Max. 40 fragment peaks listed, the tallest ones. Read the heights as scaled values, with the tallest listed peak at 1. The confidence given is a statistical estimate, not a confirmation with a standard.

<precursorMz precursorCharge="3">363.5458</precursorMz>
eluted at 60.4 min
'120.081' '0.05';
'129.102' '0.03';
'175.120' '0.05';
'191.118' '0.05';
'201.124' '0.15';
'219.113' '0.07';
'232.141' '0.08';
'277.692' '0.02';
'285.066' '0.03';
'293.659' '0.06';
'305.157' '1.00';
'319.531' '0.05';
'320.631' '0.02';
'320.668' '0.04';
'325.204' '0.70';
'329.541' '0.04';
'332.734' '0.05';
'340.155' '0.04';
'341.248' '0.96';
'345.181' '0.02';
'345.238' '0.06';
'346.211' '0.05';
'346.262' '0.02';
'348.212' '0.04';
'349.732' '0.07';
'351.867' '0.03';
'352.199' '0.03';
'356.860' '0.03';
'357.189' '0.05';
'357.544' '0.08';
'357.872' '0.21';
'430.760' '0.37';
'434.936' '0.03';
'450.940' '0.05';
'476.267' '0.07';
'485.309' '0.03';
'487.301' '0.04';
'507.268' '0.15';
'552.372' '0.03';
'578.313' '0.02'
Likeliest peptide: DLKKQIMGR
Confidence: secure, 99%
Theoretical neutral mass: 1087.6172 Da
Precursor error: -1.5 ppm
Share of listed intensity explained: 36%
Bond coverage: 6 of 8
From protein: E3 ubiquitin-protein ligase RBBP6 (RBBP6, Q7Z6E9)
Location: 28-36
Taxon: Homo sapiens
Precursor neutral mass: 1087.616 Da
Order not shown by the fragments: I6-M7
Identified fragments:
* 325.20 = y8(3+)
* 430.76 = y7(2+)
* 357.87 = parent-17(3+)
* 201.12 = a2
* 232.14 = y2
* 357.54 = parent-18(3+)
* 476.27 = y4
* 175.12 = y1
* 487.30 = y8(2+)
* 485.31 = b4

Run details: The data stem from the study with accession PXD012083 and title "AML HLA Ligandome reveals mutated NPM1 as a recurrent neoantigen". Taxonomy: Homo sapiens. Conditions of this sample: material: peripheral blood mononuclear cells; clinical group: acute myeloid leukemia; extract: HLA-bound peptides (immunoprecipitation). Sample preparation did not include digestion with a protease. The method of fragmentation was CID.